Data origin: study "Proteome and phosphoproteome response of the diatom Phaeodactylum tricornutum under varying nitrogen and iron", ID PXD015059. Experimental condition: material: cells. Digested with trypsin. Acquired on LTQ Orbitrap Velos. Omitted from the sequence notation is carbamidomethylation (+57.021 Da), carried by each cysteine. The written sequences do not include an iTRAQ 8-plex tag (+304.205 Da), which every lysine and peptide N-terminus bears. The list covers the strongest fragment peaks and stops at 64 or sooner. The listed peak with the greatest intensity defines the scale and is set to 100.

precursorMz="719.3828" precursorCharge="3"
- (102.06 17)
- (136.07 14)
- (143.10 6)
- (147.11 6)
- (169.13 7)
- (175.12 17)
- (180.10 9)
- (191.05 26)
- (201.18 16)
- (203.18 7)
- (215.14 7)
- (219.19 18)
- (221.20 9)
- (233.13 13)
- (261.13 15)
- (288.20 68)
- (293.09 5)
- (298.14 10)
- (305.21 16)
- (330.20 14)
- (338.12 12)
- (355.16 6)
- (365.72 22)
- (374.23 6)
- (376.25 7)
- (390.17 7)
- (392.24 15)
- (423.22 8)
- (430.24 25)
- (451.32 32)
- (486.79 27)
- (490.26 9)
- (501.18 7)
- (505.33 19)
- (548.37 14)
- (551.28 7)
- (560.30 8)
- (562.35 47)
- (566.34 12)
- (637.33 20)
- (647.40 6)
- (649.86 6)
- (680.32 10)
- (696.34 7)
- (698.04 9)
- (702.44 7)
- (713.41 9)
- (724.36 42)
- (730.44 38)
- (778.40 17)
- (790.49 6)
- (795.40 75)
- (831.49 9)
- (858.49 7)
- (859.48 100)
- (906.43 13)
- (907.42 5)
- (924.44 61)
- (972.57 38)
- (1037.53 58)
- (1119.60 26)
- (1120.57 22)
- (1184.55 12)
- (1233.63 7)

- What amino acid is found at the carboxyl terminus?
  Arginine, R.

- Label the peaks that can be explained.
  y1 +R = 175.12, y2 +L = 288.20, y4 +SD = 490.26, y5 +F = 637.33, y6 +S = 724.36, y7 +A = 795.40, y8 +E = 924.44, y9 +L = 1037.53, y10 +M(ox) = 1184.55, b1 +S = 392.24, b2 +L = 505.33, b3 +G = 562.35, b5 +PA = 730.44, b6 +E = 859.48, b7 +L = 972.57, b8 +M(ox) = 1119.60, y8-H2O = 906.43, y8-NH3 = 907.42, a5 = 702.44, a6 = 831.49, precursor-CH4SO+++ = 698.04, int LM(ox)-CO = 233.13, int LM(ox) = 261.13, int PAE = 298.14, int GPAE = 355.16, int ELM(ox) = 390.17, imm. E = 102.06, whole tag = 305.21

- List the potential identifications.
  {"SLGPAELM(ox)LEASFSDLR": "99%"}

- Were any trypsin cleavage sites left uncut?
  The peptide contains none.

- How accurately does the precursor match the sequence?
  Error +5.9 ppm vs. calculated m/z 719.3785.

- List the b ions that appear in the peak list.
  b1, b2, b3, b5, b6, b7 and b8.

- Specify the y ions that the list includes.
  y1, y2, y4, y5, y6, y7, y8, y9 and y10.